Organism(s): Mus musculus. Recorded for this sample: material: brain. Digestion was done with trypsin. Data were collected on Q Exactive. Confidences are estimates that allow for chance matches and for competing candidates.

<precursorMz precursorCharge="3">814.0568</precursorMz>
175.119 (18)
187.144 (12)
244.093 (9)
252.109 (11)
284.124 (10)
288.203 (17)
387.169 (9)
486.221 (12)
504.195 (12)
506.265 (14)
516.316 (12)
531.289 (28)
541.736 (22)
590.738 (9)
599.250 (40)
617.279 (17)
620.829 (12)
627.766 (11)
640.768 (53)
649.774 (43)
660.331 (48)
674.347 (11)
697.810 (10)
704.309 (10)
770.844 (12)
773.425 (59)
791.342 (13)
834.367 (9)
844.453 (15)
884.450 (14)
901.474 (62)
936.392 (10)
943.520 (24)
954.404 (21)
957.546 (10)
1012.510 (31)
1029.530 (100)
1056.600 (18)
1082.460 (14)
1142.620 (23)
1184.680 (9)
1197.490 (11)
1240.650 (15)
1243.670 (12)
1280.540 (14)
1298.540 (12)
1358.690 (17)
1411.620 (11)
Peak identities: y8 = 1029.530, y7 = 901.474, b11-H2O 2+ = 640.768, y5 = 660.331, b11 2+ = 649.774, b10 2+ = 599.250, y8-NH3 = 1012.510, y4 = 531.289, y9 = 1142.620, b9 2+ = 541.736, b8 = 954.404, y1 = 175.119, y2 = 288.203, b5 = 617.279, y11 = 1358.690, y8-H2O 2+ = 506.265, y7-NH3 = 884.450, b9 = 1082.460, b11-H2O = 1280.540, b7 = 791.342, LENE internal = 486.221, b4 = 504.195, y10 = 1243.670, b11 = 1298.540, b2 = 252.109, b10 = 1197.490, b12 = 1411.620, b6 = 704.309, b8-H2O = 936.392, QD internal = 244.093, b7-H2O 2+ = 387.169, b10-NH3 2+ = 590.738, b14 2+ = 834.367
Candidates:
#1 HNHDLSSYQDTIQQLENELR - confident, 99%
PTMs: none; Molecular formula: C102H158N32O38; Calculated monoisotopic mass: 2439.1415 Da; Share of listed intensity explained: 76%; Bond coverage: 16 of 19; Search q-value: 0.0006; Protein match: Neurofilament medium polypeptide (Nefm, P08553); Protein's organism: Mus musculus; Measured neutral mass: 2439.149 Da; Stretches of unproven order: H1-N2, H3-D4, N17-E18